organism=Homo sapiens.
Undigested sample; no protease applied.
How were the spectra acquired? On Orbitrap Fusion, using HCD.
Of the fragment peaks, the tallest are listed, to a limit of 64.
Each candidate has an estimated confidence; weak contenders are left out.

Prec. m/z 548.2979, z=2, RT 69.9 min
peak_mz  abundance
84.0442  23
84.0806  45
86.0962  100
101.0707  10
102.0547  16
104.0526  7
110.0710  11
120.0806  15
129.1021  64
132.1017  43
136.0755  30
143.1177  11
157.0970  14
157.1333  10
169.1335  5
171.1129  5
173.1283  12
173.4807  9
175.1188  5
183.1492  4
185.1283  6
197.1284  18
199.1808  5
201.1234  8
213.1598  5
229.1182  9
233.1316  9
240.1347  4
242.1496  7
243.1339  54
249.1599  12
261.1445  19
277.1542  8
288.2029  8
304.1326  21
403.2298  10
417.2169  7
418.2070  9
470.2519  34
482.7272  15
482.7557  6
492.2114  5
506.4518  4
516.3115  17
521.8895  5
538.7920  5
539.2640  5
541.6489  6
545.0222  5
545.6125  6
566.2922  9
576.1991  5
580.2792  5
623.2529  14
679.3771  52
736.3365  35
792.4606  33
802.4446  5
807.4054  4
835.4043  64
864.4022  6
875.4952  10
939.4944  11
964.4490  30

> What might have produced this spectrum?
GVM[Oxidation]IYIDRI [very high, 99%]

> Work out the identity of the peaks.
- Imm-L/I, 86.0962
- Imm-M, 104.0526
- a2, 129.1021
- y1, 132.1017
- Imm-Y, 136.0755
- b2, 157.0970
- int. ID-CO, 201.1234
- int. ID, 229.1182
- b3-CH4SO, 240.1347
- int. IY-CO, 249.1599
- int. IY, 277.1542
- y2, 288.2029
- b3, 304.1326
- y3, 403.2298
- b4, 417.2169
- y7^2+, 470.2519
- y4, 516.3115
- b5, 580.2792
- y5, 679.3771
- y6, 792.4606
- y7-CH4SO, 875.4952
- y7, 939.4944

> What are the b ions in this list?
b2, b3, b4 and b5.

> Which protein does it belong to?
Erlin-1 (ERLIN1, O75477), residues 83 to 91.

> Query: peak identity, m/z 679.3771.
The ion observed at m/z 679.3771 is y5. It represents the last 5 residues (YIDRI), charge 1+.

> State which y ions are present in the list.
y1, y2, y3, y4, y5, y6 and y7.